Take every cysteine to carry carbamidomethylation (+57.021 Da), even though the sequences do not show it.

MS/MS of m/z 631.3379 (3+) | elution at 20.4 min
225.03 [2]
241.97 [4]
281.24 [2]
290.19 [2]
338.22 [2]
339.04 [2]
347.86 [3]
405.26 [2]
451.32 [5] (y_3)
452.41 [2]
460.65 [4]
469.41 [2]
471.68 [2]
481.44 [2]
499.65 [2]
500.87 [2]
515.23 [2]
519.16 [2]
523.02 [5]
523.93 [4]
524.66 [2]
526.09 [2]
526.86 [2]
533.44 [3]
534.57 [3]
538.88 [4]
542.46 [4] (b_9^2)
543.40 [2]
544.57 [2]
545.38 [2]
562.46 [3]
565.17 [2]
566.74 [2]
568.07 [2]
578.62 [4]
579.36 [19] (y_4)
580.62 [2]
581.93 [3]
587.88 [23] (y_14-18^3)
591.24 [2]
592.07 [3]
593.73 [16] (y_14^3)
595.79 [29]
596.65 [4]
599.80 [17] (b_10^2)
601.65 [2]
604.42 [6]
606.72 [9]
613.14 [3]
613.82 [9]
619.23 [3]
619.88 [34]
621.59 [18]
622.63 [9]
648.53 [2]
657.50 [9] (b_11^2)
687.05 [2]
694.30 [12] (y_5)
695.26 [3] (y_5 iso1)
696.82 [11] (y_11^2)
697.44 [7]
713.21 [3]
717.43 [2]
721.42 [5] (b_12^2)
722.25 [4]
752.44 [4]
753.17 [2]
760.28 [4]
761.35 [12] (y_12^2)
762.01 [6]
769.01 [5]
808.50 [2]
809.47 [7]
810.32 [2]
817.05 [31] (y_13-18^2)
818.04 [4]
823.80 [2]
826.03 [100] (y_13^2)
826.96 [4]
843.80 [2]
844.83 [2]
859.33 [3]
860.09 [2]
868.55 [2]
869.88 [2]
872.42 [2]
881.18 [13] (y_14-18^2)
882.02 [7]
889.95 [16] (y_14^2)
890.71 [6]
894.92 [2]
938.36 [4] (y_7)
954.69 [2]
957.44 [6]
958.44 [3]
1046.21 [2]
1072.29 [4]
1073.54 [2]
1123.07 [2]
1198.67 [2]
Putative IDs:
- IQEELRGKEDDKIYR (99%)
Modified residues: none
Theoretical neutral mass: 1890.9799 Da
Backbone bonds with an ion: 9 of 14
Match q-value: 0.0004
Organism: Homo sapiens
Observed mass: 1890.992 Da
Stretches of unproven order: L5-K8, I13-R15

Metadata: Sample species: Homo sapiens. Experimental condition: material: cultured cells; health: colorectal cancer; mixed cell lines: SW480 (non-metastatic) and SW620 (metastatic). For digestion, trypsin was used. The mass spectrometer was LTQ Orbitrap Velos. Fragment tolerance: 0.5 m/z.